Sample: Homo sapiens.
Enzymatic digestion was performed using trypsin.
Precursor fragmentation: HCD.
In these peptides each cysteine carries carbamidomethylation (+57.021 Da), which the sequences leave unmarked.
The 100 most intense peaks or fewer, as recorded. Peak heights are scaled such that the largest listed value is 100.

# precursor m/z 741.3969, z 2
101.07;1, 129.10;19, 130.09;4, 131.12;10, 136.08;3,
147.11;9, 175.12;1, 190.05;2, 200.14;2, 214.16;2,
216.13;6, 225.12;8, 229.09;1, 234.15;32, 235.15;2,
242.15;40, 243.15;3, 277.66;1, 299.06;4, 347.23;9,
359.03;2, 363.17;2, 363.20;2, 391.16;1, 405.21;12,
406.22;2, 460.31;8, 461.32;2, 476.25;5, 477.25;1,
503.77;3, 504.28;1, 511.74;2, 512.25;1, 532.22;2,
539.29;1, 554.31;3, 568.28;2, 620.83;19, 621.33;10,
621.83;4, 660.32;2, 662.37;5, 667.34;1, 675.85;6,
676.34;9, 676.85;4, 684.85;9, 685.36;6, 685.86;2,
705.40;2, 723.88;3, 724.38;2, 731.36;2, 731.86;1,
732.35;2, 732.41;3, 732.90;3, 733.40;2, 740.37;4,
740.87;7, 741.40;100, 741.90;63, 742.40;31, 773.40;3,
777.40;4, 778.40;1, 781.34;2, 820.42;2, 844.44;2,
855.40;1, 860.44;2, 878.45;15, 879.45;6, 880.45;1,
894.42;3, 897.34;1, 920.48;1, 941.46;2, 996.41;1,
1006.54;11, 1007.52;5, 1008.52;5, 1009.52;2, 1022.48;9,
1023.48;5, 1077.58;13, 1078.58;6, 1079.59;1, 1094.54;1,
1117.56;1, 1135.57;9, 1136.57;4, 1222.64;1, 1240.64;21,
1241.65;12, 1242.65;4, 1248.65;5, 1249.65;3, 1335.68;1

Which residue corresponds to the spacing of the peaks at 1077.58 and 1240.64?
It works out to 163.06, which fits tyrosine (Y) (residue mass 163.06).

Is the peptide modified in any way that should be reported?
No modifications to list.

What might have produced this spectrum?
* IQYAKTDSDIISK: 99%

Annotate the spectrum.
- 741.40: prec^2+
- 741.90: prec^2+ 13C
- 242.15: b2
- 234.15: y2
- 742.40: prec^2+ 13C2
- 1240.64: y11
- 620.83: y11^2+
- 129.10: y1-18
- 878.45: y8
- 1077.58: y10
- 405.21: b3
- 1241.65: y11 13C
- 1006.54: y9
- 621.33: y11^2+ 13C
- 684.85: y12^2+
- 676.34: y12-17^2+
- 1022.48: b9
- 147.11: y1
- 347.23: y3
- 1135.57: b10
- 460.31: y4
- 225.12: b2-17
- 685.36: y12^2+ 13C
- 879.45: y8 13C
- 675.85: y12-18^2+
- 1078.58: y10 13C
- 216.13: y2-18
- 476.25: b4
- 662.37: y6
- 1023.48: b9 13C
- 1248.65: b11
- 130.09: y1-17
- 676.85: y12-17^2+ 13C
- 1242.65: y11 13C2
- 777.40: y7
- 1136.57: b10 13C
- 621.83: y11^2+ 13C2
- 243.15: b2 13C
- 503.77: y9^2+
- 136.08: imm(Y)
- 1249.65: b11 13C
- 235.15: y2 13C
- 511.74: b9^2+
- 363.20: internal-YAK
- 685.86: y12^2+ 13C2
- 820.42: b7
- 568.28: b10^2+
- 406.22: b3 13C
- 363.17: internal-QYA
- 461.32: y4 13C
- 860.44: y8-18
- 214.16: a2
- 705.40: b6
- 200.14: internal-AK
- 1222.64: y11-18
- 1079.59: y10 13C2
- 504.28: y9^2+ 13C
- 778.40: y7 13C
- 101.07: imm(Q)
- 1117.56: b10-18
- 477.25: b4 13C
- 539.29: y10^2+
- 880.45: y8 13C2
- 512.25: b9^2+ 13C
- 1335.68: b12

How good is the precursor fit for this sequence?
Referenced to the computed m/z of 741.3959, the error is +1.3 ppm.

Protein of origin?
U2 small nuclear ribonucleoprotein B'' (SNRPB2, P08579), residues 81 to 93.

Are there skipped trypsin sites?
1 (after K5).

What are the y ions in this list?
y1, y2, y3, y4, y6, y7, y8, y9, y10, y11 and y12.